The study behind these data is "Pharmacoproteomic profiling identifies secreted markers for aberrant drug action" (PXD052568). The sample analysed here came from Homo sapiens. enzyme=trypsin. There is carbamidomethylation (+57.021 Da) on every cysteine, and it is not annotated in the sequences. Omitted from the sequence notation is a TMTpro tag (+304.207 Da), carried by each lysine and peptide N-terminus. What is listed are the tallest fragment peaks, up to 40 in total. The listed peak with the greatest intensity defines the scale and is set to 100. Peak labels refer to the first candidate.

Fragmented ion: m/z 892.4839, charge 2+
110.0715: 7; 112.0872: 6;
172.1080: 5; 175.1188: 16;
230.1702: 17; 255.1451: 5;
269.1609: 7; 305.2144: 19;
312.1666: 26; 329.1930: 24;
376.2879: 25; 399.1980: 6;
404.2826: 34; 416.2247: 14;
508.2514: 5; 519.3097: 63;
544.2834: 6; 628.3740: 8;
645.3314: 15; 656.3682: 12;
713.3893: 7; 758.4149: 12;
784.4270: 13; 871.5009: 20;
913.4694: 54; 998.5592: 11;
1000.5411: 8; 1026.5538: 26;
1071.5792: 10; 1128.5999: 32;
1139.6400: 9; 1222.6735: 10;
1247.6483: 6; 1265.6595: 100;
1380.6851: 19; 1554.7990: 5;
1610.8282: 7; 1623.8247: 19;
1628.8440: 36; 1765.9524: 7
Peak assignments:
110.0715 imm H
112.0872 imm R-NH3
175.1188 y1
305.2144 whole tag
312.1666 y3-NH3
329.1930 y3
376.2879 a1
399.1980 y4-NH3
404.2826 b1
416.2247 y4
519.3097 b2
544.2834 y5
628.3740 a3
645.3314 y6
656.3682 b3
713.3893 b4
758.4149 y7
784.4270 b5
871.5009 y8
913.4694 b6
998.5592 a7
1000.5411 y9
1026.5538 b7
1071.5792 y10
1128.5999 y11
1139.6400 b8
1222.6735 b9-H2O
1247.6483 y12-H2O
1265.6595 y12
1380.6851 y13
First choice: VDHGAEIITQSPGR
Confidence: 99%
Modified residues: only the fixed ones; Theoretical neutral mass: 1782.9549 Da; Explained intensity: 84%; Backbone bonds with an ion: 12 of 13; Observed mass: 1782.953 Da